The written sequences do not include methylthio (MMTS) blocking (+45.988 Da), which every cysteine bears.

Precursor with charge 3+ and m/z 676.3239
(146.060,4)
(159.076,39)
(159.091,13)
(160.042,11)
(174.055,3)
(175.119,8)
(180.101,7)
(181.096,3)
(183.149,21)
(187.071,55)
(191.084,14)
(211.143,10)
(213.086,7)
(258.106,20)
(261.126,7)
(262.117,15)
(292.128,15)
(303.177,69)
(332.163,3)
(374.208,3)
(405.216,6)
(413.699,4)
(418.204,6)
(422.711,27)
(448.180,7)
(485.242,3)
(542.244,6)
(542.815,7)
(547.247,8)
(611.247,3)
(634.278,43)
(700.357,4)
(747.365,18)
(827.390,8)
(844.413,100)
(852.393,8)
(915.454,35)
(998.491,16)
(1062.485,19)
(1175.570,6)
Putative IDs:
* DAAW[+3.9949]YQLLM[+15.9949]APLSEDQR - 0.90
Modifications: oxidation to kynurenine on W4 and oxidation on M9 | Chemical formula: C88H135N23O30S | Error: +1.6 ppm | Explained intensity: 89% | Cleavages seen: 14 of 16 | Protein match: Importin-8 (IPO8, O15397) | Taxon: Homo sapiens | Measured neutral mass: 2025.950 Da | Order not shown by the fragments: D1-A2, Q6-L7
Annotation:
mz,ion
844.413,y7
303.177,y2
187.071,b2
634.278,y5
159.076,a2
915.454,y8
422.711,y7^2+
183.149,int. PL-CO
258.106,b3
1062.485,y9
747.365,y6
998.491,y9-CH4SO
292.128,int. YQ
262.117,int. AW[+3.9949]
159.091,imm(W)
211.143,int. PL
852.393,b7
175.119,y1
547.247,y4
827.390,y7-NH3
448.180,b4
261.126,int. LM[+15.9949]
418.204,y3
1175.570,y10
542.244,int. PLSED
611.247,b5
374.208,int. LLM[+15.9949]
332.163,int. LM[+15.9949]A

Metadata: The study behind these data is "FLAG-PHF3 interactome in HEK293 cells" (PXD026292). The material is from Homo sapiens. Conditions of this sample: strain: HEK293T; material: cells (anti-FLAG immunoprecipitate); time: 48 h after transfection. Protease used: trypsin. Instrument: Q Exactive; fragmentation: HCD.